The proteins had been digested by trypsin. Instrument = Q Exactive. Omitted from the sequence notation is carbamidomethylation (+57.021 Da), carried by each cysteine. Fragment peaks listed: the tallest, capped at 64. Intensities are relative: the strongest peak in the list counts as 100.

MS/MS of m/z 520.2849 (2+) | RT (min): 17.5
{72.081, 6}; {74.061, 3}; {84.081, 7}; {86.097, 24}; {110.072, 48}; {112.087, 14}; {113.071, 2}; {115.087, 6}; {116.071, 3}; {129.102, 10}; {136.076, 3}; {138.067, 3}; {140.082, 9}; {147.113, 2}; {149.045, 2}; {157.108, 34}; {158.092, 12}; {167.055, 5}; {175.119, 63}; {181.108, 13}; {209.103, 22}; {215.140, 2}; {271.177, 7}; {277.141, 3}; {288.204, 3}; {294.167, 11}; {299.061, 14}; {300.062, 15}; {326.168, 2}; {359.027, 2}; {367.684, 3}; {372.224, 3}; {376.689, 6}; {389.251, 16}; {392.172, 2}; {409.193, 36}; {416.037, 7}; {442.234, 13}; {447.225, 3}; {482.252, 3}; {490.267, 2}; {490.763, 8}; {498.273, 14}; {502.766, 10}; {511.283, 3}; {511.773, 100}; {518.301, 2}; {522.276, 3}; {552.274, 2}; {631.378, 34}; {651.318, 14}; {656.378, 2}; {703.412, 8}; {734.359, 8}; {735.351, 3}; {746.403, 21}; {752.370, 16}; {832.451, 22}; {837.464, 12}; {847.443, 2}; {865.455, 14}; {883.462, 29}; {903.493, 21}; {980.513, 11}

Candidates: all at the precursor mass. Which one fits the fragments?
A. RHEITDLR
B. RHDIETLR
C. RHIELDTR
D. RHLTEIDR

Option B. b and y ions with a match: 9 for A, 16 for B, 6 for C and 6 for D.

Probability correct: 0.99
Fragment assignments: y1 +R at 175.119 | y2 +L at 288.204 | y3 +T at 389.251 | y4 +E at 518.301 | y5 +I at 631.378 | y6 +D at 746.403 | y7 +H at 883.462 | y7²⁺ at 442.234 | b2 +RH at 294.167 | b3 +D at 409.193 | b4 +I at 522.276 | b5 +E at 651.318 | b5²⁺ at 326.168 | b6 +T at 752.370 | b6²⁺ at 376.689 | b7 +L at 865.455 | y1-H2O at 157.108 | y1-NH3 at 158.092 | y2-NH3 at 271.177 | y3-NH3 at 372.224 | b2-NH3 at 277.141 | b3-NH3 at 392.172 | b6-H2O at 734.359 | b6-NH3 at 735.351 | b6-H2O²⁺ at 367.684 | b7-H2O at 847.443 | a7 at 837.464 | precursor-H2O²⁺ at 511.283 | precursor-NH3²⁺ at 511.773 | int(TL) at 215.140 | T immonium at 74.061 | L/I immonium at 86.097 | H immonium at 110.072 | R-NH3 immonium at 112.087